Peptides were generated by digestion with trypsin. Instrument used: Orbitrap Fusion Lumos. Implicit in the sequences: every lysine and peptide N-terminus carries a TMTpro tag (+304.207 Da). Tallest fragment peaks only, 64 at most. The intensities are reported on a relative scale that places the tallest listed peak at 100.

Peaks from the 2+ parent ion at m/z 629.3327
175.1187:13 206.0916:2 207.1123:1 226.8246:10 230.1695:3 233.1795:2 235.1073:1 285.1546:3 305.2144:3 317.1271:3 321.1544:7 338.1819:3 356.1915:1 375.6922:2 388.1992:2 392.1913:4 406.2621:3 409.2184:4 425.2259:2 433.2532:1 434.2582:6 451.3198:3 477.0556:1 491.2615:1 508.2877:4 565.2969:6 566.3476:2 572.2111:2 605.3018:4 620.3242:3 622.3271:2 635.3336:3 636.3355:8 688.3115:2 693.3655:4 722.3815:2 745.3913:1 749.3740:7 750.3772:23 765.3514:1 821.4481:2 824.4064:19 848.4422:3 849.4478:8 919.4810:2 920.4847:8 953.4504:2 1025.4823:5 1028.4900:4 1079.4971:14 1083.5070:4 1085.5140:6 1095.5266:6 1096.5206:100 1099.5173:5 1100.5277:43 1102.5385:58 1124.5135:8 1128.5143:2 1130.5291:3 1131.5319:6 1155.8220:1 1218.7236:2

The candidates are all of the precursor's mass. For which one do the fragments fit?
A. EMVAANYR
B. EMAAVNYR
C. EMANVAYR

C, namely EMANVAYR.

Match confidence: 99%
Labelled peaks: b(4) 750.3772 | y(7) 824.4064 | y(1) 175.1187 | b(6) 920.4847 | b(5) 849.4478 | b(3) 636.3355 | y(2)-NH3 321.1544 | b(1) 434.2582 | b(2) 565.2969 | y(5)-NH3 605.3018 | y(4) 508.2877 | y(3) 409.2184 | y(3)-NH3 392.1913 | y(6) 693.3655 | y(2) 338.1819 | internal ANV 285.1546 | whole tag 305.2144 | parent-H2O^2 620.3242 | internal MAN 317.1271 | a(1) 406.2621 | a(5) 821.4481 | y(5) 622.3271 | a(4) 722.3815 | y(4)-NH3 491.2615 | internal ANVA 356.1915